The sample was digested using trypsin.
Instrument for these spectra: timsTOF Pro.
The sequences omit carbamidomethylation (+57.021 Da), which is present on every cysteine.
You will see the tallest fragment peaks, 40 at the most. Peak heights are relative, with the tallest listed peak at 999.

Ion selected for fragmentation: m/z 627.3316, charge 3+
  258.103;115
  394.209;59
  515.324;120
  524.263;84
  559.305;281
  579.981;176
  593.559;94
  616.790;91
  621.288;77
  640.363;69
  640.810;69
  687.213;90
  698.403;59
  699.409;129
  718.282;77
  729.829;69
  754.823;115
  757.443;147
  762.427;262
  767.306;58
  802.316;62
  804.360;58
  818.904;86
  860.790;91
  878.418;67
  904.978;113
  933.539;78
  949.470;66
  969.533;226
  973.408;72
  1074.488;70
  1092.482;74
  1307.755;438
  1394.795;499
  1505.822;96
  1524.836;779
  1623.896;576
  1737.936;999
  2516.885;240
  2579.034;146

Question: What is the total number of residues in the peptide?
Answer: 17 residues in total.

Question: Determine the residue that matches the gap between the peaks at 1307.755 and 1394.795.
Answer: The interval measures 87.040 and matches serine (S), residue mass 87.032.

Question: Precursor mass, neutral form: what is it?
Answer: 1878.973 Da [(m/z − 1.00728) × 3].

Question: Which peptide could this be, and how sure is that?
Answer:
- AADVESPLKPDELQVLR (confidence 99%)

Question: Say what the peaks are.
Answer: 515.32 y4, 757.44 y6, 969.53 y8, 1307.76 y11, 1394.80 y12, 762.43 y13^2, 1737.94 y15, 579.98 y15^3, 904.98 y16^2, 258.10 b3, 1505.82 y13-H2O